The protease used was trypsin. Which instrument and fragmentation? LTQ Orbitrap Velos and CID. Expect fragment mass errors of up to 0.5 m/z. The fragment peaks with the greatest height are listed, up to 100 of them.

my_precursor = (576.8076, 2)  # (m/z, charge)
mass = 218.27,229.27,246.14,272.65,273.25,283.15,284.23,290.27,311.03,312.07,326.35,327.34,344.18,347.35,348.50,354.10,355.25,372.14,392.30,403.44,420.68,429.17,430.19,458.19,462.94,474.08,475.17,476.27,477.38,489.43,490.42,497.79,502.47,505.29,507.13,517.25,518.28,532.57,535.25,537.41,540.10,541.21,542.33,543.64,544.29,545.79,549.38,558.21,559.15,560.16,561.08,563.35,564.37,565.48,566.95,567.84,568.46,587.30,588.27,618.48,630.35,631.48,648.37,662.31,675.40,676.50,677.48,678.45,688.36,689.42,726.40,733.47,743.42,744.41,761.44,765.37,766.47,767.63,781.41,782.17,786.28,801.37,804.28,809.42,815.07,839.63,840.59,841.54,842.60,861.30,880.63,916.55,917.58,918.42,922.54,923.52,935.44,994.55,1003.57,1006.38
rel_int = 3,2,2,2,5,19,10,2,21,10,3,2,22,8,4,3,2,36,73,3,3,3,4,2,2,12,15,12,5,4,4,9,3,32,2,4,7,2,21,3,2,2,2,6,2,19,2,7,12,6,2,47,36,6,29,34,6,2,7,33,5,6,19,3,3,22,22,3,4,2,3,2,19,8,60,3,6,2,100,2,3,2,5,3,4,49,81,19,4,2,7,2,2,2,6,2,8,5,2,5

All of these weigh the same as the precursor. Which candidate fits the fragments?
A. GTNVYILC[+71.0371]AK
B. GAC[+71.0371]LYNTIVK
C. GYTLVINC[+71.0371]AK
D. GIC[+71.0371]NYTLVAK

A, peptide GTNVYILC[+71.0371]AK. b and y ion matches: 15 for A, 2 for B, 5 for C and 5 for D.

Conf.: very likely, 90%
Peak labels:
218.27 → y2
392.30 → y3
505.29 → y4
618.48 → y5
781.41 → y6
994.55 → y8
497.79 → y8(2+)
273.25 → b3
372.14 → b4
535.25 → b5
648.37 → b6
761.44 → b7
935.44 → b8
354.10 → b4-H2O
517.25 → b5-H2O
518.28 → b5-NH3
630.35 → b6-H2O
743.42 → b7-H2O
344.18 → a4
567.84 → parent-H2O(2+)